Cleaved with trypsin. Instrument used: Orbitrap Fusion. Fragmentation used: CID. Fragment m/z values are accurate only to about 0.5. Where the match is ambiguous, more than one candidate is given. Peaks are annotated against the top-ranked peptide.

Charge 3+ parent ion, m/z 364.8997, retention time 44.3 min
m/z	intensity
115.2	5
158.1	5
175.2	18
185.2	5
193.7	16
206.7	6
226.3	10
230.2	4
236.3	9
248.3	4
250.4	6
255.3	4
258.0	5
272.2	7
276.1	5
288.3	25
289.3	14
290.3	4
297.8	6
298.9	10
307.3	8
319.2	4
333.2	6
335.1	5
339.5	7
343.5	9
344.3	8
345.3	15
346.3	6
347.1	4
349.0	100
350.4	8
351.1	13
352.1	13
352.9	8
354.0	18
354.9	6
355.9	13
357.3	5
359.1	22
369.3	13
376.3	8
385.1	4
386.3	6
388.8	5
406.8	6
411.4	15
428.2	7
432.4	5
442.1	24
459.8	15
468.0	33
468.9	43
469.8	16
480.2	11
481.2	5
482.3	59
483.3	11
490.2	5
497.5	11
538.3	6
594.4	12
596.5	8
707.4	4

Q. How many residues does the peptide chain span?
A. 7 residues long.

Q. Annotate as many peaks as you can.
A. 175.2 y1, 272.2 y2, 369.3 y3, 497.5 y4, 594.4 y5, 297.8 y5^2+, 707.4 y6, 386.3 b1, 193.7 b1^2+, 596.5 b3, 298.9 b3^2+, 411.4 b5^2+, 459.8 b6^2+, 482.3 b2-NH3, 359.1 parent-H2O^3+, 483.3 b2-NH3 iso1

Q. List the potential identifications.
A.
  (tmt)-RLPQPPR	99%